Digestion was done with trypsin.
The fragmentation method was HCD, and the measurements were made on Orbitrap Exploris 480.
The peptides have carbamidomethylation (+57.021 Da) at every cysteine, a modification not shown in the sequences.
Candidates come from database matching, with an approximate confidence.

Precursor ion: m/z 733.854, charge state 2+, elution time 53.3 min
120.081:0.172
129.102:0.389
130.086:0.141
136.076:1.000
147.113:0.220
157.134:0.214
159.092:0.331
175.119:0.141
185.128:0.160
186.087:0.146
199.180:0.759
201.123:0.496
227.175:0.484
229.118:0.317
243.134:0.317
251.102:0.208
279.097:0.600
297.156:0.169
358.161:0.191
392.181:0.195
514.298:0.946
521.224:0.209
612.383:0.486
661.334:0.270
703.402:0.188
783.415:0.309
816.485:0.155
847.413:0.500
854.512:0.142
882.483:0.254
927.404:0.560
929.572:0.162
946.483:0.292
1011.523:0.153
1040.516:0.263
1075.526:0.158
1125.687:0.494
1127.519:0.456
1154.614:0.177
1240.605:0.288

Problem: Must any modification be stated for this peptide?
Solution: Yes, the following: oxidation on M7.

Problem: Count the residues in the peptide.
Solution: Its length is 12 residues.

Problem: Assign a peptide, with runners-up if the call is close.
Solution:
#1 YDLEVWM[Oxidation]PAQAK: 0.99

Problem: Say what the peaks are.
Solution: 129.102 -> y1-H2O, 130.086 -> y1-NH3, 136.076 -> Y immonium, 147.113 -> y1, 159.092 -> W immonium, 201.123 -> y2-NH3, 229.118 -> int. DL, 243.134 -> int. LE, 251.102 -> a2, 279.097 -> b2, 297.156 -> int. PAQ, 358.161 -> int. DLE, 392.181 -> b3, 514.298 -> y5, 521.224 -> b4, 661.334 -> y6, 783.415 -> y7-CH4SO, 847.413 -> y7, 882.483 -> y8-CH4SO, 946.483 -> y8, 1011.523 -> y9-CH4SO, 1075.526 -> y9

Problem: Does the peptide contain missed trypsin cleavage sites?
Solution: None.

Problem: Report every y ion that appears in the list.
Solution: y1, y5, y6, y7, y8 and y9.

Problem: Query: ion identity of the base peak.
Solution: Peak m/z 136.076 -> Y immonium: the immonium ion of tyrosine.

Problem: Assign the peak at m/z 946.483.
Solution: What appears at m/z 946.483 is y8, namely the last 8 residues (VWMPAQAK), charge 1+.